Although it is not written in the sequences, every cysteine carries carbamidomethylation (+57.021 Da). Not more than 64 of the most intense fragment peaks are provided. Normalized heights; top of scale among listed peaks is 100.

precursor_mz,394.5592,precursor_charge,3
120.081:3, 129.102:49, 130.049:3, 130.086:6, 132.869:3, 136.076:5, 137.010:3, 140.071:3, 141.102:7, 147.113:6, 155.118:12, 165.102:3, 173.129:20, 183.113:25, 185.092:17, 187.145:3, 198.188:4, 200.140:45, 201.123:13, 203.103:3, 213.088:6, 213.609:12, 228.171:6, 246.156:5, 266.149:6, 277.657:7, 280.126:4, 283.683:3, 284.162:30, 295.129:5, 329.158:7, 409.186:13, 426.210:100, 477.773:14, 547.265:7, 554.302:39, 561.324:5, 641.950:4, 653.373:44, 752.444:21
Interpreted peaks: 329.158 is y3 | 426.210 is y4 | 213.609 is y4²⁺ | 554.302 is y5 | 277.657 is y5²⁺ | 653.373 is y6 | 752.444 is y7 | 477.773 is y9²⁺ | 409.186 is y4-NH3 | 200.140 is a2 | 173.129 is internal TV-CO | 183.113 is internal TV-H2O | 185.092 is internal TT-H2O | 201.123 is internal TV | 203.103 is internal TT | 228.171 is internal VK
Peptide: NITTVVKPGN[-17.0265]R 0.70
Precursor neutral mass: 1180.656 Da

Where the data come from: Species listed for the study: Spodoptera frugiperda and Trichoplusia ni. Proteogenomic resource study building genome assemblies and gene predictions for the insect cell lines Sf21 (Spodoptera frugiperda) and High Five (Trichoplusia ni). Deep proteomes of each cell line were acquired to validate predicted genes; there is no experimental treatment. Sample details: strain: High Five; material: cells; extract: tryptic peptides, high pH reversed-phase prefractionated; method: MaxQuant Andromeda peak list, HCD FTMS. The digestion used trypsin. Multiply charged fragments may be listed at their singly charged m/z, since the data were charge-deconvoluted.